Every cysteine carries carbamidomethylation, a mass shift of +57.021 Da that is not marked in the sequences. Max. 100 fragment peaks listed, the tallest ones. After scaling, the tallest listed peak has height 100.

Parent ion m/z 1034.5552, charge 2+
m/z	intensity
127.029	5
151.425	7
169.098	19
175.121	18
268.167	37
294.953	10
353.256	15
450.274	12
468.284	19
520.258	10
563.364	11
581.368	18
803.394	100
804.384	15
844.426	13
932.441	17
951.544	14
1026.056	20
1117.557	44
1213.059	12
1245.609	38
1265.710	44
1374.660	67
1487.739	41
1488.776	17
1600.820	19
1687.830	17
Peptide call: PAVISLLEQGKEPWMVDR
Confidence: 0.99
Backbone bonds with an ion: 12 of 17
Matched peaks:
803.394 y6
1374.660 y11
1265.710 b12
1117.557 y9
1487.739 y12
1245.609 y10
268.167 b3
1026.056 p-NH3++
468.284 b5
169.098 b2
1600.820 y13
175.121 y1
581.368 b6
1687.830 y14
932.441 y7
951.544 b9
844.426 y14++
450.274 b5-H2O
563.364 b6-H2O
520.258 y4

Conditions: Sample origin: Homo sapiens. The protease here was trypsin. Fragmentation was carried out by HCD.